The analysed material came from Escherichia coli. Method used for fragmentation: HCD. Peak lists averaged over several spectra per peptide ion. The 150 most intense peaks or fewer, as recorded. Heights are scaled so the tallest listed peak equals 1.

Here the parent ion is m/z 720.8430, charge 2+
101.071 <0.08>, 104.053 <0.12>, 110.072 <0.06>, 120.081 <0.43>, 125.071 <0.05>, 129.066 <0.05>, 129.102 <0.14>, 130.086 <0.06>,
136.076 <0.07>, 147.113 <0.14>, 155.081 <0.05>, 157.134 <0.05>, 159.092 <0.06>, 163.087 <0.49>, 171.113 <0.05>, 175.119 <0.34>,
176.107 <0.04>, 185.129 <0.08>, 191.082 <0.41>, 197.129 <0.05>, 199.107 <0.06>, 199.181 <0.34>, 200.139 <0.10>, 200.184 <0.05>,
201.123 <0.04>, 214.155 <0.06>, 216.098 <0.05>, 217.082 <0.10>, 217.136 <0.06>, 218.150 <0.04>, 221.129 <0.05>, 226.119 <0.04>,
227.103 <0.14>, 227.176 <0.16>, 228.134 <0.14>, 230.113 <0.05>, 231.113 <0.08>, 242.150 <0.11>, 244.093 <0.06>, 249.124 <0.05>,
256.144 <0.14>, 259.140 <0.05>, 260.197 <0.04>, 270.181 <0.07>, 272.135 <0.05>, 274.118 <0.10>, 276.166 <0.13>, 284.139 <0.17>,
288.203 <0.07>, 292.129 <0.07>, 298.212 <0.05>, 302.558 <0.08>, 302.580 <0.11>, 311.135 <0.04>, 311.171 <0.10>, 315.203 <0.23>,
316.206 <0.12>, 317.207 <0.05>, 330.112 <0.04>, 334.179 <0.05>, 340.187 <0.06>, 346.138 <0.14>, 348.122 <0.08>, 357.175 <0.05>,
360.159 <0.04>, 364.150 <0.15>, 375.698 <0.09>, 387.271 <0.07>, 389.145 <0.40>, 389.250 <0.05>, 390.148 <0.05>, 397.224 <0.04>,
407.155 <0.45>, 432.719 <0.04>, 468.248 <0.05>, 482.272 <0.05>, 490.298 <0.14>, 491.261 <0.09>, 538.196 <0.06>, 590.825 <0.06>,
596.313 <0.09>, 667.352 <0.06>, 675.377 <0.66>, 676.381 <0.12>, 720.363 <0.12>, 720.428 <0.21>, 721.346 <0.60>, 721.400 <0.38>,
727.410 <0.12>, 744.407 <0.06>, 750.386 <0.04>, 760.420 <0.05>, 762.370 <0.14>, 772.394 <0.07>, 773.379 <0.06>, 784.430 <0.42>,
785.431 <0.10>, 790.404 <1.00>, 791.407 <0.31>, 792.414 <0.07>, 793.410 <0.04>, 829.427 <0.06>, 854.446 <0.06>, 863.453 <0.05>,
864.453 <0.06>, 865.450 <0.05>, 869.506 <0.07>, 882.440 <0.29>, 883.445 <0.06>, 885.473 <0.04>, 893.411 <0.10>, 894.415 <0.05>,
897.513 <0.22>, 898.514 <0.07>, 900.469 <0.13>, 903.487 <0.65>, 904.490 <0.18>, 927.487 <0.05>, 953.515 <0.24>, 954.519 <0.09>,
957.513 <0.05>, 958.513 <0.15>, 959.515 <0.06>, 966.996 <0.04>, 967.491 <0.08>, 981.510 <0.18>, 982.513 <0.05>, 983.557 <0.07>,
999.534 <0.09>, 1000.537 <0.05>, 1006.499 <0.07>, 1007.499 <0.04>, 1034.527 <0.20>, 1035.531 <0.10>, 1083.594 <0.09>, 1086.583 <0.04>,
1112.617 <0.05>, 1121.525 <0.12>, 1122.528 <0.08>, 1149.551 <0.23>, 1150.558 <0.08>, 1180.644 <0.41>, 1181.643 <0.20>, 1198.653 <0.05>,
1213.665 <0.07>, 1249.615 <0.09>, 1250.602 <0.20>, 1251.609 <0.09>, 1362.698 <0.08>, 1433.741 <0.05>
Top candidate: (+43.01)-FTDMIDGQTITR (confidence 99%)
Bond coverage: 10 of 11; Taxon: Escherichia coli; Residues the ladder does not order: G7-Q8
Peak labels: 101.07 = immonium Q; 104.05 = immonium M; 120.08 = immonium F; 163.09 = a1; 175.12 = y1; 191.08 = b1; 217.08 = int TD; 230.11 = int QT; 259.14 = y2-NH3; 274.12 = b2-H2O; 276.17 = y2; 292.13 = b2; 330.11 = int TDM-H2O; 348.12 = int TDM; 360.16 = int DMI; 389.15 = b3-H2O; 389.25 = y3; 390.15 = b3-H2O iso1; 407.16 = b3; 490.30 = y4; 538.20 = b4; 675.38 = y6; 676.38 = y6 iso1; 772.39 = y7-H2O; 773.38 = y7-NH3; 790.40 = y7; 791.41 = y7 iso1; 792.41 = y7 iso2; 793.41 = y7 iso3; 885.47 = y8-H2O; 903.49 = y8; 904.49 = y8 iso1; 1034.53 = y9; 1035.53 = y9 iso1; 1149.55 = y10; 1150.56 = y10 iso1; 1250.60 = y11; 1251.61 = y11 iso1